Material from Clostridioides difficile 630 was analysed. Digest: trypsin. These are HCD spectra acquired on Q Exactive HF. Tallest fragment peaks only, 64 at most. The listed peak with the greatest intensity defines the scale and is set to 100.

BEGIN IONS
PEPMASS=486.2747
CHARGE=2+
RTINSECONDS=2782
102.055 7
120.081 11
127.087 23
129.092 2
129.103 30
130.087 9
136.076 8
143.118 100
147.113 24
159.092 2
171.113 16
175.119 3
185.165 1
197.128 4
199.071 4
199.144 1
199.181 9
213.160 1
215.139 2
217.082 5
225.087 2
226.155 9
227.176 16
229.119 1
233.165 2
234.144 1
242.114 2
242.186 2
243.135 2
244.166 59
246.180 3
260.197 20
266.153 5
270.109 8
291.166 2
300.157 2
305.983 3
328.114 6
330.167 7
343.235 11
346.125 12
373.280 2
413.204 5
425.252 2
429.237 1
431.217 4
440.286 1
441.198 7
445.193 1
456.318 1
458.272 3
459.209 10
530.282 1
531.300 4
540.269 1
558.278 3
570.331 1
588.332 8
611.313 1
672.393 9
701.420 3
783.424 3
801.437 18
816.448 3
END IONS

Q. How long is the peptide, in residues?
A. Residue count: 9.

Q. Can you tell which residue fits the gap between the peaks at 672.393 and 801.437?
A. Difference 129.044, in line with glutamate (E) (residue mass 129.043).

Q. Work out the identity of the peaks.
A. immonium E (102.055) | y1-18 (129.103) | y1-17 (130.087) | a2 (143.118) | y1 (147.113) | b2 (171.113) | int(IV-28) (185.165) | int(VP) (197.128) | int(ES-18) (199.071) | int(IV) (213.160) | int(IE-28) (215.139) | int(ES) (217.082) | y2-18 (226.155) | int(IE) (243.135) | y2 (244.166) | b3 (300.157) | int(ESE-18) (328.114) | int(IES) (330.167) | y3 (343.235) | int(ESE) (346.125) | int(SEIV) (429.237) | y4 (456.318) | int(IESE) (459.209) | y6 (672.393) | y7-18 (783.424) | y7 (801.437)

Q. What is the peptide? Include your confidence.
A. GIESEIVPK (99%)

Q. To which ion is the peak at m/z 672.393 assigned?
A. mz=672.393; ion=y6; description=the last 6 residues (SEIVPK), charge 1+

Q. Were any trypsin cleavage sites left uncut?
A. Zero missed sites.